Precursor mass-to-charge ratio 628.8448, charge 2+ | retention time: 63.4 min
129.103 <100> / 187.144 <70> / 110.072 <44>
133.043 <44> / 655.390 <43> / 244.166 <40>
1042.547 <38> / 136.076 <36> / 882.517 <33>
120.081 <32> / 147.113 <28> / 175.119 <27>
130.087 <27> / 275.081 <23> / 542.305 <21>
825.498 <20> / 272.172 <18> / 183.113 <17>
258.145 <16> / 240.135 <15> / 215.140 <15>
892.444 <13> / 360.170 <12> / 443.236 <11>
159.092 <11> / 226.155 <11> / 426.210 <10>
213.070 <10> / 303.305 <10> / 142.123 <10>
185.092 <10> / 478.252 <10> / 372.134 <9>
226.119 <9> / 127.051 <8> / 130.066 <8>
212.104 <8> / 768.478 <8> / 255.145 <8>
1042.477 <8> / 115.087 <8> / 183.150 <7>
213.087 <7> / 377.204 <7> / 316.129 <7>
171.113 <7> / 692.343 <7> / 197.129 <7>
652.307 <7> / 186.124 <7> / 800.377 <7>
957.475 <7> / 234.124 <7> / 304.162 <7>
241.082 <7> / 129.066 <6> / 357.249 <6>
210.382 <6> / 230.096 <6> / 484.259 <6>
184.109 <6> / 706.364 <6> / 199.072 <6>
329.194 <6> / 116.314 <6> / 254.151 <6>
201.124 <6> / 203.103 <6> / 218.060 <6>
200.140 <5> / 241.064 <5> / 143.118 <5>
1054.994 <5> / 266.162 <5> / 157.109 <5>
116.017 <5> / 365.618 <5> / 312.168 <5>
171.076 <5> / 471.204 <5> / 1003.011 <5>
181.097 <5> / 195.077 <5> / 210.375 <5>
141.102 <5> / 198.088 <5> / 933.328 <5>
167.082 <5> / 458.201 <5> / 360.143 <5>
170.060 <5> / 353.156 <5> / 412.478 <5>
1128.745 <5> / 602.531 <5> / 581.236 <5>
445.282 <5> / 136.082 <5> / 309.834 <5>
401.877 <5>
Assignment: TLC[Carbamidomethyl]GGIIVNGPR
Confidence: confident
Modifications: carbamidomethylation on C3
Intensity explained: 34%
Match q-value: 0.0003
Protein's organism: Mus musculus
Measured neutral mass: 1255.675 Da
Peak identities:
* 133.043 = imm. C(cam)
* 157.109 = y1-H2O
* 175.119 = y1
* 187.144 = a2
* 197.129 = b2-H2O
* 215.140 = b2
* 255.145 = y2-NH3
* 272.172 = y2
* 275.081 = int(C[Carbamidomethyl]GG)
* 312.168 = y3-NH3
* 329.194 = y3
* 426.210 = y4-NH3
* 443.236 = y4
* 471.204 = b5-H2O
* 542.305 = y5
* 655.390 = y6
* 768.478 = y7
* 825.498 = y8
* 882.517 = y9
* 1042.547 = y10

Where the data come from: The sample under study is from Mus musculus. The sample: strain: C57BL/6J; material: isolated lung alveolar type 2 cells; genotype: wild type (WT/CreERT). Enzyme: trypsin. These are HCD spectra acquired on Q Exactive HF.